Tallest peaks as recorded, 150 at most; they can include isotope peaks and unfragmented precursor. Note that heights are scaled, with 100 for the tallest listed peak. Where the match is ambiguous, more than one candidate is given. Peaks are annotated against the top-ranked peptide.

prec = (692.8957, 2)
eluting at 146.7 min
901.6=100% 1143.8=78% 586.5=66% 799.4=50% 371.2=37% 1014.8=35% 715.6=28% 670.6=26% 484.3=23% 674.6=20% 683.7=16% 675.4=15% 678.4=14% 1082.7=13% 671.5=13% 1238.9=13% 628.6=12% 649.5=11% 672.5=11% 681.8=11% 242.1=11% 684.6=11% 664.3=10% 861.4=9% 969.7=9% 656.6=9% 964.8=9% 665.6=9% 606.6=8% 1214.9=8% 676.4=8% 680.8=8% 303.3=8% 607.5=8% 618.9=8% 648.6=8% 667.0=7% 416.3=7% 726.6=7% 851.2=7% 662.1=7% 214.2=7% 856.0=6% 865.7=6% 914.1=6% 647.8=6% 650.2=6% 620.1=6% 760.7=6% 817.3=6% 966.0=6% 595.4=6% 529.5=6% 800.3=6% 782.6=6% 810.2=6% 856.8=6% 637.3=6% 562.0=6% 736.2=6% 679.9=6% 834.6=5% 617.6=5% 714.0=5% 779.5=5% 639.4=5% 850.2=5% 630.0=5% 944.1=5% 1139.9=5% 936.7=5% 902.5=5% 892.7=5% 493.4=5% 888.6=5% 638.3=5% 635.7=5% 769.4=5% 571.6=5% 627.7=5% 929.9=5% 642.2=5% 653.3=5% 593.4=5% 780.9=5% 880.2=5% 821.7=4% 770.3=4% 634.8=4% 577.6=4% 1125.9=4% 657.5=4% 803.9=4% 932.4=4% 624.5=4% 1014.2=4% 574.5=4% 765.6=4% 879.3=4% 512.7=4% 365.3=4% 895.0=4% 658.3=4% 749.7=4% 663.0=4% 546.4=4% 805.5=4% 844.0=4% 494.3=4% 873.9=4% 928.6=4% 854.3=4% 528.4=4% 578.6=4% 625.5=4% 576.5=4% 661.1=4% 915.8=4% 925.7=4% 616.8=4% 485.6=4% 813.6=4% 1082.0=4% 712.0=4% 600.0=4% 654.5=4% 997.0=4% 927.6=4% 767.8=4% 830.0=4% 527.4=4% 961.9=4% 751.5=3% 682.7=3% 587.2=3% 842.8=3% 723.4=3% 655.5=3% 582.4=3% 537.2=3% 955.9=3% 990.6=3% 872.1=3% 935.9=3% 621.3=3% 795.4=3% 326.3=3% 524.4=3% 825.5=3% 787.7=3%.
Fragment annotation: 303.3 -> y3 +GVK | 416.3 -> y4 +L | 529.5 -> y5 +I | 586.5 -> y6 +G | 715.6 -> y7 +E | 901.6 -> y8 +W | 1014.8 -> y9 +I | 1143.8 -> y10 +E | 1214.9 -> y11 +A | 242.1 -> b2 +[Carbamidomethyl]-LA | 371.2 -> b3 +E | 484.3 -> b4 +I | 670.6 -> b5 +W | 799.4 -> b6 +E | 969.7 -> b8 +GI | 1082.7 -> b9 +L | 1238.9 -> b11 +GV | 671.5 -> b5+i | 800.3 -> b6+i | 902.5 -> y8+i
Putative IDs:
1. [Carbamidomethyl]-LAEIWEGILGVK, very likely
Precursor error: +0.5 ppm
Cleavages seen: 10 of 11
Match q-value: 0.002
Protein: Surfactin synthase subunit 2 (srfAB, Q04747)
Residues: 974-985
Precursor neutral mass: 1383.777 Da
Residues the ladder does not order: G10-V11

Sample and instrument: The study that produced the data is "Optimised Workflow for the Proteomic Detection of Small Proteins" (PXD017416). Sample from Bacillus subtilis subsp. subtilis str. 168. Digest: trypsin. Fragmentation by CID. Fragment m/z values are accurate only to about 0.5.